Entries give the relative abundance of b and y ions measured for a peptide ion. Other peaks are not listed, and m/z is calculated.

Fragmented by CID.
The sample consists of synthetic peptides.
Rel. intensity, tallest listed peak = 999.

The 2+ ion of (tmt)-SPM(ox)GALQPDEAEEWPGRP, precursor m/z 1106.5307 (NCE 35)
317.202	60	b1
426.246	220	y4
561.290	50	b3
612.325	440	y5
618.312	10	b4
689.349	70	b5
741.368	230	y6
762.360	30	y13²⁺
802.433	170	b6
826.389	70	y15²⁺
870.410	60	y7
899.907	30	y16²⁺
930.492	589	b7
941.448	300	y8
948.433	290	y17²⁺
1027.544	140	b8
1048.999	500	b17²⁺
1070.490	969	y9
1142.571	320	b9
1185.517	60	y10
1271.614	90	b10
1282.570	999	y11
1342.651	40	b11
1410.628	90	y12
1471.694	100	b12
1523.713	120	y13
1594.750	50	y14
1600.736	240	b13
1651.771	120	y15
1786.816	140	b14
1798.807	20	y16
1883.868	10	b15
1895.859	150	y17
1940.890	20	b16

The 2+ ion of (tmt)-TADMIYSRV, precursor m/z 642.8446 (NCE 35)
331.218	50	b1
361.219	20	y3
402.255	50	b2
517.282	999	b3
524.283	40	y4
584.305	260	b8²⁺
637.367	30	y5
648.322	70	b4
761.406	280	b5
768.407	819	y6
883.434	60	y7
924.470	140	b6
954.471	80	y8
1011.502	50	b7

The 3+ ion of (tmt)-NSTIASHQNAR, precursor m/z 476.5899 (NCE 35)
175.119	68	y1
246.156	68	y2
313.162	567	y5²⁺
344.213	135	b1
356.678	608	y6²⁺
360.199	513	y3
392.196	405	y7²⁺
431.245	472	b2
448.738	297	y8²⁺
488.258	999	y4
499.262	54	y9²⁺
532.293	554	b3
534.785	459	b8²⁺
542.778	68	y10²⁺
591.807	540	b9²⁺
625.316	513	y5
627.325	297	b10²⁺
645.377	472	b4
712.349	581	y6
716.414	378	b5
783.386	661	y7
803.446	284	b6
896.470	27	y8
940.505	14	b7

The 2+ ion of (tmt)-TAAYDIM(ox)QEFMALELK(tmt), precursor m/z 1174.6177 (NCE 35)
331.218	20	b1
376.276	280	y1
402.255	140	b2
473.292	280	b3
489.360	320	y2
605.341	150	y8²⁺
618.402	300	y3
636.355	190	b4
669.370	20	y9²⁺
731.486	280	y4
751.382	999	b5
799.430	20	y11²⁺
802.524	260	y5
856.944	30	y12²⁺
864.466	490	b6
933.564	320	y6
938.475	80	y13²⁺
973.994	230	y14²⁺
1009.512	230	y15²⁺
1011.502	220	b7
1080.632	370	y7
1139.560	200	b8
1209.675	270	y8
1268.603	150	b9
1337.734	250	y9
1415.671	170	b10
1484.769	190	y10
1546.712	110	b11
1597.853	300	y11
1617.749	90	b12
1712.880	130	y12
1730.833	50	b13
1859.876	110	b14
1875.943	70	y13
1946.980	40	y14
1972.960	110	b15

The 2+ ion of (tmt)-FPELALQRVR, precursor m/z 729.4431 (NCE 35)
274.187	80	y2
377.239	939	b1
428.280	50	y7²⁺
430.288	70	y3
474.291	30	b2
541.327	569	y9²⁺
558.347	100	y4
592.853	270	b8²⁺
603.334	809	b3
642.387	300	b9²⁺
671.431	150	y5
716.418	160	b4
742.468	110	y6
787.455	180	b5
855.552	569	y7
900.539	160	b6
984.595	40	y8
1028.598	80	b7
1081.648	999	y9
1184.699	100	b8
1283.767	320	b9

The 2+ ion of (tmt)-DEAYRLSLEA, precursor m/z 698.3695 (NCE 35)
345.197	180	b1
419.214	30	y4
432.724	110	b5²⁺
474.240	140	b2
489.266	30	b6²⁺
532.298	100	y5
545.277	150	b3
589.324	130	b8²⁺
653.846	999	b9²⁺
688.399	30	y6
708.340	110	b4
851.462	70	y7
864.441	20	b5
922.499	210	y8
1051.542	220	y9
1064.557	20	b7
1177.641	20	b8

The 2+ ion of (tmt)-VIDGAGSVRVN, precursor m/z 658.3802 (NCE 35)
329.239	170	b1
442.323	100	b2
487.299	20	y4
542.819	310	b9²⁺
557.350	999	b3
592.353	140	b10²⁺
614.371	160	b4
631.352	50	y6
685.408	50	b5
702.389	20	y7
742.430	270	b6
759.411	989	y8
829.462	70	b7
874.438	130	y9
928.530	30	b8
987.522	170	y10

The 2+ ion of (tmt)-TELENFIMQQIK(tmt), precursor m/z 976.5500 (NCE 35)
331.218	110	b1
376.276	589	y1
460.260	549	b2
489.360	390	y2
573.345	330	b3
617.418	310	y3
702.387	619	b4
745.477	380	y4
746.923	90	y10²⁺
816.430	589	b5
876.517	999	y5
963.498	529	b6
989.602	390	y6
1076.583	969	b7
1136.670	330	y7
1207.623	480	b8
1250.713	599	y8
1335.682	350	b9
1379.755	300	y9
1463.740	310	b10
1492.839	270	y10
1576.824	330	b11
1621.882	120	y11

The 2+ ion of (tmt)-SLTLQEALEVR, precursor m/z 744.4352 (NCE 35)
274.187	759	y2
317.202	240	b1
403.230	50	y3
430.286	350	b2
479.272	20	y8²⁺
516.314	120	y4
529.796	80	y9²⁺
531.334	460	b3
586.338	120	y10²⁺
587.351	829	y5
644.418	450	b4
716.394	460	y6
772.477	450	b5
844.452	539	y7
901.519	779	b6
957.536	370	y8
972.556	509	b7
1058.584	440	y9
1085.640	330	b8
1171.668	320	y10
1214.683	999	b9
1313.751	350	b10

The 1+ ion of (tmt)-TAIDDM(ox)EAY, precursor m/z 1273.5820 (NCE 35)
402.255	110	b2
515.339	200	b3
630.366	679	b4
745.393	999	b5
892.428	70	b6
943.371	10	y8
1021.471	200	b7
1092.508	230	b8

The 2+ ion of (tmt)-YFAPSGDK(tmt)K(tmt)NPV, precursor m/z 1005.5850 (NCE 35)
393.234	130	b1
540.302	250	b2
611.339	300	b3
686.440	30	y4
700.419	160	y9²⁺
735.938	80	y10²⁺
795.424	30	b5
809.472	100	y11²⁺
841.498	140	b9²⁺
852.445	20	b6
898.519	999	b10²⁺
947.046	80	b11²⁺
967.472	470	b7
1043.698	470	y5
1158.725	20	y6
1215.746	40	y7
1302.778	30	y8
1324.730	30	b8
1399.831	460	y9
1470.868	120	y10
1617.937	90	y11

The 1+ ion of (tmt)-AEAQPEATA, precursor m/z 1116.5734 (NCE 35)
430.250	150	b2
488.235	40	y5
501.287	170	b3
616.294	20	y6
629.346	999	b4
726.398	20	b5
855.441	270	b6
926.478	400	b7
1027.526	370	b8

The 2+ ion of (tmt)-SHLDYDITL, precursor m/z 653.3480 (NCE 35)
233.150	70	y2
341.690	30	b4²⁺
346.234	20	y3
423.221	40	b5²⁺
454.261	20	b2
480.735	999	b6²⁺
537.277	480	b7²⁺
567.345	40	b3
587.801	639	b8²⁺
624.324	50	y5
682.372	40	b4
845.435	60	b5
960.462	130	b6
1073.547	190	b7